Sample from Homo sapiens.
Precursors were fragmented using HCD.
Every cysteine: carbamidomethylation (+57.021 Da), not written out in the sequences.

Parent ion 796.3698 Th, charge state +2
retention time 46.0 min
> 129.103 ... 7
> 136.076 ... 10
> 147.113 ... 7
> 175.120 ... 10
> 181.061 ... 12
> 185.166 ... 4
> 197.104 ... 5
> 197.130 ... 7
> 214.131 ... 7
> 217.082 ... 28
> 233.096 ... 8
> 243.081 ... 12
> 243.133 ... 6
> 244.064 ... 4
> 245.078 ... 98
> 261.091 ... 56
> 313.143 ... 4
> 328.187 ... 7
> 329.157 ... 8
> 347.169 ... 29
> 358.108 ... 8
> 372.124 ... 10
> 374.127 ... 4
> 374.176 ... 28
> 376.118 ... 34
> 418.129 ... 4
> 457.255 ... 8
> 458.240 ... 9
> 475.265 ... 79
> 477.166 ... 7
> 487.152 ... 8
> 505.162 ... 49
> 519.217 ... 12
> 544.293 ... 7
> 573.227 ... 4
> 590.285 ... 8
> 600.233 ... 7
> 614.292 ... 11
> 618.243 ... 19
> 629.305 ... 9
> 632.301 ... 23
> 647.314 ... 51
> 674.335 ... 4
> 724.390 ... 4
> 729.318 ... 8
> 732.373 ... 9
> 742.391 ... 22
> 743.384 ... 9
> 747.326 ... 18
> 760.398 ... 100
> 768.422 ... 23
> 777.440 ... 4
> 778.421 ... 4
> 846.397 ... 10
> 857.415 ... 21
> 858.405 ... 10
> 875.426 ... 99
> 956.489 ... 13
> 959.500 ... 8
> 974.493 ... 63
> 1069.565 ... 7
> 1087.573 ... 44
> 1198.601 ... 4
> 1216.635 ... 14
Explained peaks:
147.113 y1 +K
475.265 y4 +GRD
590.285 y5 +D
647.314 y6 +G
760.398 y7 +L
875.426 y8 +D
974.493 y9 +V
1087.573 y10 +L
544.293 y10(2+)
674.335 y12(2+) +ME
245.078 b2 +DE
376.118 b3 +M
505.162 b4 +E
618.243 b5 +L
129.103 y1-H2O
457.255 y4-H2O
458.240 y4-NH3
629.305 y6-H2O
742.391 y7-H2O
857.415 y8-H2O
858.405 y8-NH3
956.489 y9-H2O
1069.565 y10-H2O
1198.601 y11-H2O
358.108 b3-H2O
487.152 b4-H2O
600.233 b5-H2O
217.082 a2
477.166 a4
214.131 internal GR
233.096 internal EM-CO
243.081 internal EM-H2O
243.133 internal EL
261.091 internal EM
328.187 internal LVD
329.157 internal DGR
374.176 internal MEL
Proposed peptide: DEMELVDLGDGRDK
Certainty: 99%
Alternatives: -
Chemical formula: C64H106N18O27S; Theoretical neutral mass: 1590.7196 Da; Precursor error: +3.5 ppm; Explained intensity: 79%; Bond coverage: 10 of 13; Observed mass: 1590.725 Da